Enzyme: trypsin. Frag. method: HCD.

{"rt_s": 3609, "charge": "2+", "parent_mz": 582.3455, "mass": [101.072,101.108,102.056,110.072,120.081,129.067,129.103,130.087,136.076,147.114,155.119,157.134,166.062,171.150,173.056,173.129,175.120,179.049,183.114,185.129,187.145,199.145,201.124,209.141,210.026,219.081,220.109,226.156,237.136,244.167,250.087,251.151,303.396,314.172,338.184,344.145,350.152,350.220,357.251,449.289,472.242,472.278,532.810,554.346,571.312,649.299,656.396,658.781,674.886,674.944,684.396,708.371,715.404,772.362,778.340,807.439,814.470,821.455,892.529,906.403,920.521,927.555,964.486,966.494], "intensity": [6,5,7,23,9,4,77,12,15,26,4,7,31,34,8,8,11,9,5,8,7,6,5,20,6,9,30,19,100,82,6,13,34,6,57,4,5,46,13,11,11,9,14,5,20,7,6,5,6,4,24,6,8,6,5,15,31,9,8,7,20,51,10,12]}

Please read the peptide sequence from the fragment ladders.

The precursor at m/z 582.3455, charge 2+, has a neutral mass of 1162.676 Da.

y series (read from the C-terminus; start 19.018, water plus a proton):
y1 147.114: +128.096 = K
y2 244.167: +97.053 = P
y3 357.251: +113.084 = L/I
y4 472.278: +115.027 = D
y6 715.404: +243.126 = possibly D + K, or R + S (order not shown)
y7 814.470: +99.066 = V
y8 927.555: +113.085 = L/I
Last y ion to MH+: 236.13 = possibly H + V (order not shown)

b series from the N-terminal end, starting value H+ (1.007):
b2 237.136: +236.129 = possibly H + V (order not shown)
b3 350.220: +113.084 = L/I
b4 449.289: +99.069 = V
b? 807.439: +358.150 = a stretch that the mass alone does not identify
b? 920.521: +113.082 = L/I
The gap from the last b ion to the whole peptide (MH+, less water) is 225.15, which corresponds to possibly K + P (order not shown)

From these steps alone: [236.129]LV[243.126]DLPK. L stands for leucine or isoleucine, which have the same mass.

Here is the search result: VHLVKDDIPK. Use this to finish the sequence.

236.129 = VH (calculated 236.127)
243.126 = KD (calculated 243.122)
The peptide's calculated mass is 1162.671 Da.

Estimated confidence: very high, 99%
Peak annotations:
237.136: b2
244.167: y2
129.103: y1-H2O
927.555: y8
350.220: b3
814.470: y7
147.114: y1
110.072: imm. H
920.521: b8
209.141: a2
226.156: y2-H2O
807.439: b7
532.810: y9^2
357.251: y3
251.151: int HL
130.087: y1-NH3
472.242: int KDDI
449.289: b4
472.278: y4
715.404: y6
892.529: a8
101.108: imm. K
344.145: int DDI